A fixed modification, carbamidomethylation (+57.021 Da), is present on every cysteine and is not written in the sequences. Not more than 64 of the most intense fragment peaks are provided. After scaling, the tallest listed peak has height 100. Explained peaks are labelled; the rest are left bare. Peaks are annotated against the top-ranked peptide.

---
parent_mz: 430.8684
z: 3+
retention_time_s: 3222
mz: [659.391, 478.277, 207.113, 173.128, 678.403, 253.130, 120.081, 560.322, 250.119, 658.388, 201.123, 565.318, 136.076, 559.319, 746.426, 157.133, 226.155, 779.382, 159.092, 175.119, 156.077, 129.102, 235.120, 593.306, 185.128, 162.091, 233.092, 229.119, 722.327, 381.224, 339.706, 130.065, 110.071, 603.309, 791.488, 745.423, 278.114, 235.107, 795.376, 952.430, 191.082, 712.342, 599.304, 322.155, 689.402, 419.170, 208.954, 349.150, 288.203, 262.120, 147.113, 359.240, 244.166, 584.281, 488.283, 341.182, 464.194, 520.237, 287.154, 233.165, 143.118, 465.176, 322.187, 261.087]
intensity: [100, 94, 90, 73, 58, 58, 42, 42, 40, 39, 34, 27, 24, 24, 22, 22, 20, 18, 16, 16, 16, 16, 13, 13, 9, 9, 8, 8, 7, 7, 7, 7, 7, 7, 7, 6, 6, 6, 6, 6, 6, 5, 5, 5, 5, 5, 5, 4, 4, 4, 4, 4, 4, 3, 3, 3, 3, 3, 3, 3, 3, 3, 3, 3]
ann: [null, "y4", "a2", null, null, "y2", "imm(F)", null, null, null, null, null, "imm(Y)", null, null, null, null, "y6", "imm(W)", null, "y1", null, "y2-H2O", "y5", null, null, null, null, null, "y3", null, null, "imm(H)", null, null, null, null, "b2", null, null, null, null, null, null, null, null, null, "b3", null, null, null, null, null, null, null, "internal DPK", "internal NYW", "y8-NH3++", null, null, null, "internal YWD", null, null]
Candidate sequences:
1. SFNYWDPKPH | 99%
Formula: C62H79N15O16
Theoretical neutral mass: 1289.5829 Da
Precursor mass error: +0.3 ppm
Share of listed intensity explained: 38%
Neutral mass: 1289.583 Da
Stretches of unproven order: S1-F2

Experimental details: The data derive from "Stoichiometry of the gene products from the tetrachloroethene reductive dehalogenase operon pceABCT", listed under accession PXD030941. The proteins underwent trypsin digestion. Which instrument? Orbitrap Exploris 480.